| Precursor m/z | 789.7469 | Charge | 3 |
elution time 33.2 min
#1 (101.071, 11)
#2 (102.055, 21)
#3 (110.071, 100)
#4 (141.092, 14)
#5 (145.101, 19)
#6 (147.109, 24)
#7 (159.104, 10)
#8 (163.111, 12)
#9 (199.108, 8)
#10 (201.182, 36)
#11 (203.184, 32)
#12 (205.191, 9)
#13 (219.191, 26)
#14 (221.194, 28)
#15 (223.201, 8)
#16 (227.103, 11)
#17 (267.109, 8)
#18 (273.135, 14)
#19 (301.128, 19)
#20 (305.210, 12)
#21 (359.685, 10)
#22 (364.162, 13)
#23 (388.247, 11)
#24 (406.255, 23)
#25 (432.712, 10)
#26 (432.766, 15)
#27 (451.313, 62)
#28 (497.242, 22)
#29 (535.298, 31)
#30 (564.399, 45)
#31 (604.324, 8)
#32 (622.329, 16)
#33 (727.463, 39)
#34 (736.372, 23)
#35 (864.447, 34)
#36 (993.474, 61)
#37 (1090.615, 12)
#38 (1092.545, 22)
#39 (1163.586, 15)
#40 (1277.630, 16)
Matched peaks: 451.313 is y1; 564.399 is y2; 727.463 is y3; 432.766 is y4²⁺; 1090.615 is y6; 406.255 is b1; 535.298 is b2; 622.329 is b3; 736.372 is b4; 864.447 is b5; 993.474 is b6; 1092.545 is b7; 1163.586 is b8; 1277.630 is b9; 604.324 is b3-H2O; 199.108 is int(PE-CO); 227.103 is int(PE); 267.109 is int(EH); 273.135 is int(HY-CO); 301.128 is int(HY); 364.162 is int(PEH); 101.071 is immonium Q; 102.055 is immonium E; 110.071 is immonium H; 305.210 is intact tag
Rank 1: (itraq8)-TESNQEVANPEHYIK(itraq8)
Probability correct: 0.99
Close rivals: none in contention
Modified residues: an iTRAQ 8-plex tag on the N-terminus and an iTRAQ 8-plex tag on K15 | Chemical formula: C89[13C]14H163N27[15N]2O34 | Calculated mass: 2366.2328 Da | Mass error: -5.9 ppm | Bonds covered: 13 of 14

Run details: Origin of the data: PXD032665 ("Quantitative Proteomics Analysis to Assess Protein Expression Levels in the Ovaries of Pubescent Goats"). The sample originates from Capra hircus. Sample details: strain: Anhui white goat; material: ovary; itraq mix: prepubertal and pubertal ovaries. The proteins had been digested by trypsin. Instrument of acquisition: Q Exactive HF.